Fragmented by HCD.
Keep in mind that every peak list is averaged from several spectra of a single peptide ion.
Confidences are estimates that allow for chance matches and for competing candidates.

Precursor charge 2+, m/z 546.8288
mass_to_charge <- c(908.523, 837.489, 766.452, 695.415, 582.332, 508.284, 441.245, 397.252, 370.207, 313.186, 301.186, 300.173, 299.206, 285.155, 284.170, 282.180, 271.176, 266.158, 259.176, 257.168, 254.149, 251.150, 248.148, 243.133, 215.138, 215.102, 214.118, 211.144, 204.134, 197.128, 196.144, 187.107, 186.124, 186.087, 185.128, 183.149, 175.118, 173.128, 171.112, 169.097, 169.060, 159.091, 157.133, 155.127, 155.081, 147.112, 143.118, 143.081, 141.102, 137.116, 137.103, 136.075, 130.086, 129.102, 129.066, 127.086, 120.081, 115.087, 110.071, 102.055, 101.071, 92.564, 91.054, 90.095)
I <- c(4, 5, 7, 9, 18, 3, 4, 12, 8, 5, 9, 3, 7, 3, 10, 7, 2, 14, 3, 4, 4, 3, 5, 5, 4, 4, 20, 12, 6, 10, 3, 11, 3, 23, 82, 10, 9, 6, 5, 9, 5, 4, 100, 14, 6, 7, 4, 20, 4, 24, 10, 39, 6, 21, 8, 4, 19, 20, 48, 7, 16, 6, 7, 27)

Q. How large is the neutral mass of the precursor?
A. The expression (m/z − 1.00728) × 2 evaluates to 1091.643 Da.

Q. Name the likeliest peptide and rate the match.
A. ALAAALGQIEK[Label:13C(6)15N(2)], probability 99%

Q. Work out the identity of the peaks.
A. 155.13 y1; 284.17 y2; 397.25 y3; 582.33 y5; 695.42 y6; 766.45 y7; 837.49 y8; 908.52 y9; 185.13 b2; 137.12 y1-H2O; 266.16 y2-H2O; 508.28 y4-NH3; 157.13 a2; 214.12 int. AAA; 313.19 int. AALG; 370.21 int. ALGQ; 101.07 imm. Q; 102.06 imm. E

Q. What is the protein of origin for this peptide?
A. Protein RecA (recA, P0A7G6), residues 10 to 20.

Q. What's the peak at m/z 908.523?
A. m/z 908.523 is assigned as y9, that is, the last 9 residues (AAALGQIEK), charge 1+.